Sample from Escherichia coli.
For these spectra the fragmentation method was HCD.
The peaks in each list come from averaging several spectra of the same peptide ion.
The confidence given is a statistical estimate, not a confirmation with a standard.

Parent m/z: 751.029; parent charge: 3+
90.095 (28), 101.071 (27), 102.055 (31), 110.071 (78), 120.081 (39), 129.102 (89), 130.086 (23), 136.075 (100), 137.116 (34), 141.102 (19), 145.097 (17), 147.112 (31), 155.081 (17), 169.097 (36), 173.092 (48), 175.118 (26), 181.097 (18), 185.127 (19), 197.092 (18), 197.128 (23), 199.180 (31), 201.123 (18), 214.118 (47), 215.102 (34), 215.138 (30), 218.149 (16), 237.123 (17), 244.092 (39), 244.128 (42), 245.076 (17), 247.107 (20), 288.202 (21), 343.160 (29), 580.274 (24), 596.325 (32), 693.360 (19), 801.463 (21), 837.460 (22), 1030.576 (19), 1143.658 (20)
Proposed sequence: VNEIET[Carbamidomethyl]YMDGVHLIC[Carbamidomethyl]TTAK - very likely
Molecular formula: C96H155N25O33S2
Calculated monoisotopic mass: 2250.0661 Da
Share of listed intensity explained: 42%
From protein: PTS system galactitol-specific EIIB component (gatB, P37188)
Protein's organism: Escherichia coli
Order not fixed by the main ion series: V1-N2, I4-L13, C15-T17
Annotation:
- 102.055: imm E
- 110.071: imm H
- 129.102: y1-H2O
- 130.086: y1-NH3
- 136.075: imm Y
- 147.112: y1
- 197.092: b2-NH3
- 201.123: y2-NH3
- 214.118: b2
- 218.149: y2
- 343.160: b3
- 580.274: y5
- 693.360: y6